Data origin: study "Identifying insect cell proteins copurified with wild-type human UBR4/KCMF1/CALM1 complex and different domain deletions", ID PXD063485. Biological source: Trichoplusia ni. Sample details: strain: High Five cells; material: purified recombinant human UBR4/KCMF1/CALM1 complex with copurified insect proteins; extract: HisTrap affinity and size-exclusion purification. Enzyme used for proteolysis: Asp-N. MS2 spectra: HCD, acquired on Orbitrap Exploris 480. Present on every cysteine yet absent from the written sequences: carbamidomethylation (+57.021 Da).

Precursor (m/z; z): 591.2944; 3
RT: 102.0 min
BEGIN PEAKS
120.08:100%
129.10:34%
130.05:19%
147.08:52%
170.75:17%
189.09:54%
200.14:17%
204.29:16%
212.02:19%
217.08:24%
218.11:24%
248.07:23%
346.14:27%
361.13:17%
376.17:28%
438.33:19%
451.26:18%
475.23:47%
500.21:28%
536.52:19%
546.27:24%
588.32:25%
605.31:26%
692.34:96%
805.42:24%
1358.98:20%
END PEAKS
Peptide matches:
#1 DTFTAFGNILSCKVAQ (0.90)
Mods: only the fixed ones
Calculated mass: 1770.8611 Da
Error: +0.2 ppm
Share of listed intensity explained: 67%
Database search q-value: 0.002
Precursor neutral mass: 1770.861 Da
Residues whose order the peaks leave open: D1-T2, F3-I9, C12-V14
Peak labels: 120.08 [imm. F]; 130.05 [y1-NH3]; 147.08 [y1]; 189.09 [a2]; 217.08 [b2]; 218.11 [y2]; 248.07 [internal-SC]; 346.14 [b3-H2O]; 376.17 [internal-SCK]; 475.23 [internal-SCKV]; 605.31 [y5]; 692.34 [y6]; 805.42 [y7]